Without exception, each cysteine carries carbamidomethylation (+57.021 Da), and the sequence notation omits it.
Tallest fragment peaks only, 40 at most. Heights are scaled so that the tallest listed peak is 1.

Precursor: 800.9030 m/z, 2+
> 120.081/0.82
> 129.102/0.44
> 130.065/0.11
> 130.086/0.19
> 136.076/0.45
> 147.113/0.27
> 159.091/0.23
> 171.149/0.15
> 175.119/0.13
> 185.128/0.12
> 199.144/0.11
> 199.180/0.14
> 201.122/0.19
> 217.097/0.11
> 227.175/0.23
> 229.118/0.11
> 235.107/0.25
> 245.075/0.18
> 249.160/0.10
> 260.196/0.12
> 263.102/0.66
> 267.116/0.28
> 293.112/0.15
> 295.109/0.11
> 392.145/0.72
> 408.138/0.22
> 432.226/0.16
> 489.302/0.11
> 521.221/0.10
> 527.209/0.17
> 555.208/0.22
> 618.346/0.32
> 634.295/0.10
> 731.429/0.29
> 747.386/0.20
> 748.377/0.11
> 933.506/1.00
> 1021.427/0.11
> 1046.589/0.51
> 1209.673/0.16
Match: FDEYIMAIEQTIK [high]
Modified residues: none | Molecular formula: C73H113N15O23S | Explained intensity: 70% | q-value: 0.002 | Observed mass: 1599.791 Da | Specificity: one end was not made by the enzyme | Residues the ladder does not order: F1-D2, M6-A7, Q10-T11
Ions assigned: {"933.506": "y8", "120.081": "imm F", "392.145": "b3", "263.102": "b2", "1046.589": "y9", "136.076": "imm Y", "129.102": "y1-H2O", "618.346": "y5", "731.429": "y6", "147.113": "y1", "235.107": "a2", "555.208": "b4", "408.138": "internal-DEY", "130.086": "y1-NH3", "245.075": "internal-DE", "293.112": "internal-EY", "260.196": "y2", "185.128": "internal-AI", "489.302": "y4", "521.221": "internal-DEYI"}

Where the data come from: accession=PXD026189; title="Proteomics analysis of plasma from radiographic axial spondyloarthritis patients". Species: Homo sapiens. Experimental condition: material: depleted plasma; treatment: adalimumab; clinical group: axial spondyloarthritis, non-responder. Cleaved with trypsin. Note that the instrument was Q Exactive HF.